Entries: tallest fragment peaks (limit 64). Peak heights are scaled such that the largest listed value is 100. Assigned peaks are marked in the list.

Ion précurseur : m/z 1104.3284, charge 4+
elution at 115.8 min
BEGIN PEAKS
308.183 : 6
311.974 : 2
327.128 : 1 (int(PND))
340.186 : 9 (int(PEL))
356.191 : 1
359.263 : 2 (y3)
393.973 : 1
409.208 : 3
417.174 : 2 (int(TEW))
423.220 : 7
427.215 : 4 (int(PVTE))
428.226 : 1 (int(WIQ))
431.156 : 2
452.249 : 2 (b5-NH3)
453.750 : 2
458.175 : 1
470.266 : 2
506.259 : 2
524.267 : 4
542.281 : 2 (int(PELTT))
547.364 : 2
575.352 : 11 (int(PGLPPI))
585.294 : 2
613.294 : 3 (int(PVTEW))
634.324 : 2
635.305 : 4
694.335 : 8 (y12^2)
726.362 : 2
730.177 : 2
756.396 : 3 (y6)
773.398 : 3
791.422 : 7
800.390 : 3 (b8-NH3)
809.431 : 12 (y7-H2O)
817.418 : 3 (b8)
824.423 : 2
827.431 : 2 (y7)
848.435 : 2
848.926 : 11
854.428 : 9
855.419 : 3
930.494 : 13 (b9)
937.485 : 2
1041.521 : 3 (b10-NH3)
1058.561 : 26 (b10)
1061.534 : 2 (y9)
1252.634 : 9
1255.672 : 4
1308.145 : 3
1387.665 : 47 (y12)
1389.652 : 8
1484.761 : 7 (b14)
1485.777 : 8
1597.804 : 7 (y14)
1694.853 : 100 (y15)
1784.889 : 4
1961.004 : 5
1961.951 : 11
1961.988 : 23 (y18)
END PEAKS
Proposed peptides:
- NGILAGQYIQPVTEWIQPELTTPGLPPIPNDFSAMEHLVK (90%)
Formula: C203H313N49O59S
Theoretical neutral mass: 4413.2719 Da
Error: +2.9 ppm
Bonds covered: 12 of 39
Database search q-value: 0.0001
Measured neutral mass: 4413.284 Da
Residues whose order the peaks leave open: N1-Y8, P11-E14, W15-T22, P23-L25, P27-I28, P29-D31, F32-S33, M35-H37, L38-K40

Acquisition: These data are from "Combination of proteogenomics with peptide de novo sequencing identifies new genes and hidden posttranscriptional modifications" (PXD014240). The sample material stems from Sordaria macrospora. Conditions of this sample: strain: R19027 (wild type); genotype: wild type; genome: PRJNA391581; material: mycelium; time: 7 days; medium: BMM liquid medium; method: trypsin digestion, pH 8. The digest was prepared with trypsin.